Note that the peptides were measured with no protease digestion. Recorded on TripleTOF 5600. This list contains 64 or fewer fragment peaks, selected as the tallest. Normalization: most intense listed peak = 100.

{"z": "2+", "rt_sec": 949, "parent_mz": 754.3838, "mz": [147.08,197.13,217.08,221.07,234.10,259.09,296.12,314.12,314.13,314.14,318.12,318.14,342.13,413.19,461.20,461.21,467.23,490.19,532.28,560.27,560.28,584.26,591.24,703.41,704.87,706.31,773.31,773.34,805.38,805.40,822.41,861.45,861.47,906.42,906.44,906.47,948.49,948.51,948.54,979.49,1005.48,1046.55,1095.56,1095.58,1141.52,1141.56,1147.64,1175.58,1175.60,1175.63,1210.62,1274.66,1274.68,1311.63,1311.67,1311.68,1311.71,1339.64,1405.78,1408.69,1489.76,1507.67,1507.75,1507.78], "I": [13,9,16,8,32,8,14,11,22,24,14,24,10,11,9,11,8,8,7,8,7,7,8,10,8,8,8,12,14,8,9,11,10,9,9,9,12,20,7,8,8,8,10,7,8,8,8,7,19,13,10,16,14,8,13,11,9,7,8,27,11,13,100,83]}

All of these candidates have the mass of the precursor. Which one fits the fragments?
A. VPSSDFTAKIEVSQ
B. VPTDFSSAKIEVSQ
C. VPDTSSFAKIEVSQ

Result: B, VPTDFSSAKIEVSQ. Matches among the b and y ions: 10 for A, 14 for B and 11 for C.

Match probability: 0.99
Ion assignments: y(1) = 147.08; y(2) = 234.10; y(6) = 703.41; y(8) = 861.47; y(9) = 948.51; y(10) = 1095.56; y(11) = 1210.62; y(12) = 1311.63; y(13) = 1408.69; y(13)^2 = 704.87; b(2) = 197.13; b(5) = 560.28; b(8) = 805.38; b(10) = 1046.55; b(11) = 1175.60; b(12) = 1274.66; y(2)-NH3 = 217.08; a(5) = 532.28; precursor = 1507.78